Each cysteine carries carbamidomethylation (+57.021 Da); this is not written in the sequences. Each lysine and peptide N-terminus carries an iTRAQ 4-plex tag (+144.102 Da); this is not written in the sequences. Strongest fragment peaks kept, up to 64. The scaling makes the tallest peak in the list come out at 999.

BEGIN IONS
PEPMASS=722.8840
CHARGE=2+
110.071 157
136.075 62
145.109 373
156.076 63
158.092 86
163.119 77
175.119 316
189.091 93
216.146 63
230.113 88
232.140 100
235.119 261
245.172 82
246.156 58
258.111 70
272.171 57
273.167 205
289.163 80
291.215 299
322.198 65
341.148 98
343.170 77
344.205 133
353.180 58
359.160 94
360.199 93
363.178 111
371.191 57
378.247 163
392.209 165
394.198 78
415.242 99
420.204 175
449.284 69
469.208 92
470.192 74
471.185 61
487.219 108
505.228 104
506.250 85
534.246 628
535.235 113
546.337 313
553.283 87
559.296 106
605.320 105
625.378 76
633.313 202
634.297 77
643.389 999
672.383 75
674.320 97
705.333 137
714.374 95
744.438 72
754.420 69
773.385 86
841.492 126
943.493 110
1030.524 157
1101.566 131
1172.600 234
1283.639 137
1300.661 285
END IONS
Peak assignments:
y1 +R 175.119
y2 +A 246.156
y3 +N 360.199
y6 +GQE 674.320
y7 +V 773.385
y9 +GL 943.493
y10 +S 1030.524
y11 +A 1101.566
y12 +A 1172.600
b1 +Q 273.167
b2 +A 344.205
b3 +A 415.242
b5 +SG 559.296
b6 +L 672.383
y1-NH3 158.092
y3-NH3 343.170
b7-NH3 754.420
a1 245.172
p-NH3²⁺ 714.374
AAS internal 230.113
tag ion 145.109
Candidate sequences:
1. QAASGLVGQENAR | 0.99
Modifications: only the fixed ones; Calculated monoisotopic mass: 1443.7552 Da; Mass error: -1.2 ppm; Explained intensity: 30%; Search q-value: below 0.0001; Source protein: RuvB-like 1 (Ruvbl1, P60122); Position in protein: 34-46; Organism: Mus musculus; Order not shown by the fragments: G8-E10

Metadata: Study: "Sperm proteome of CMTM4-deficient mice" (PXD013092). In terms of species, the sample is from Mus musculus. Experimental condition: material: sperm; itraq mix: Cmtm4 knockout and wild type. Proteins were proteolysed with trypsin. Acquisition instrument: Q Exactive.